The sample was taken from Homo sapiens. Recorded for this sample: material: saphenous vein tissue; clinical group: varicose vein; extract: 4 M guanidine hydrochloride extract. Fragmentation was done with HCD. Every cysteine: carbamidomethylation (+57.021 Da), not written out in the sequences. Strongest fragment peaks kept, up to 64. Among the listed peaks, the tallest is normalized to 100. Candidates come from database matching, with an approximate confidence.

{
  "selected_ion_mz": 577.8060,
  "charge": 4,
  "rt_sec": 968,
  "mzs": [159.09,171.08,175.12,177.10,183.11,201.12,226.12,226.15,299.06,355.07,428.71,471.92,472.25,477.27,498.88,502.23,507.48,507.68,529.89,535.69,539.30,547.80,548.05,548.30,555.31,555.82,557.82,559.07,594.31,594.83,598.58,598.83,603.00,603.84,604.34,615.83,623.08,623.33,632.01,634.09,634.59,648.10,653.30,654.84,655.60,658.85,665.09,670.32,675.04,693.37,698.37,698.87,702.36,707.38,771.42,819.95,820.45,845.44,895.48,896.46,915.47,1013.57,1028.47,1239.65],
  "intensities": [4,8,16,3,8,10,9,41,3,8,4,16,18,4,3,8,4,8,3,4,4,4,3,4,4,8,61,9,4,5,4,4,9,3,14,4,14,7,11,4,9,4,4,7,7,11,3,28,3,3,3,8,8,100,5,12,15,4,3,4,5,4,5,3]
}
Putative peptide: DGNKSPAPKPSDLRPGDVSSKR, high, 90%
Modified residues: none; Formula: C96H162N32O34; Calculated monoisotopic mass: 2307.1931 Da; Bonds covered: 10 of 21
Peaks accounted for:
175.12,y1
477.27,y4
845.44,y8
557.82,y10^2
658.85,y12^2
707.38,y13^2
471.92,y13^3
771.42,y14^2
819.95,y15^2
603.00,y17^3
632.01,y18^3
502.23,b5
670.32,b7
698.37,y13-H2O^2
895.48,y17-NH3^2
226.15,int. PK
472.25,int. SDLR
820.45,y15^2 iso1